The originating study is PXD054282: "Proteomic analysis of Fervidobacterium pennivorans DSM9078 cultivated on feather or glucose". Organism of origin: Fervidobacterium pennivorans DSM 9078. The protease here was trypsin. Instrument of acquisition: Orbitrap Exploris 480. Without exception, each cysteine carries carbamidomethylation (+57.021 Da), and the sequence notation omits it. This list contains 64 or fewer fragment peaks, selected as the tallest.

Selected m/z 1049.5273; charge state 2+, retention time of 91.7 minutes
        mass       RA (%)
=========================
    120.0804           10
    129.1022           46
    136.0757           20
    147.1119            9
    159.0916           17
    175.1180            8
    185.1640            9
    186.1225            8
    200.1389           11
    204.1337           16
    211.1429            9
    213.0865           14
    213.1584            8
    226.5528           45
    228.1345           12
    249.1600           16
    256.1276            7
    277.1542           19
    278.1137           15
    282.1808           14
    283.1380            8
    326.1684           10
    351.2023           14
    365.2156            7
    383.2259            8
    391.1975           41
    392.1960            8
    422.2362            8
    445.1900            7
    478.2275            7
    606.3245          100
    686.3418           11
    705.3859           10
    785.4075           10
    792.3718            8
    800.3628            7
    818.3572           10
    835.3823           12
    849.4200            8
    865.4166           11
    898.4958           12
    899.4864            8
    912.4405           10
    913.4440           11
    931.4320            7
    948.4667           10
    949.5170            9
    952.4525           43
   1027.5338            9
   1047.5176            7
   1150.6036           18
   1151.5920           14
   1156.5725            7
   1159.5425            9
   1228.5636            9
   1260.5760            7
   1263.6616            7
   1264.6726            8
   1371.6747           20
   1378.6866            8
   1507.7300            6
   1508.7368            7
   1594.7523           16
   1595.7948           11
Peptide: IYNLSEDLVVSCVPSAFGK - 99%
Intensity explained: 63%
Cleavages seen: 16 of 18
Protein: Uncharacterized protein (Ferpe_1672, H9UDY7)
Precursor neutral mass: 2097.040 Da
Order not fixed by the main ion series: I1-Y2, P14-S15
Labelled peaks: imm. F 120.0804; y1-H2O 129.1022; imm. Y 136.0757; y1 147.1119; internal LV-CO 185.1640; y2-H2O 186.1225; internal NL-CO 200.1389; y2 204.1337; internal LV 213.1584; internal NL 228.1345; a2 249.1600; internal PSA 256.1276; b2 277.1542; internal YN 278.1137; y3 351.2023; b3 391.1975; y4 422.2362; internal LSED 445.1900; internal YNLS 478.2275; y6 606.3245; y7 705.3859; b7-NH3 818.3572; b7 835.3823; y8 865.4166; b8-NH3 931.4320; b8 948.4667; y9 952.4525; b9 1047.5176; y11 1150.6036; y12 1263.6616; y12 iso1 1264.6726; y13 1378.6866; y14 1507.7300; y14 iso1 1508.7368; y15 1594.7523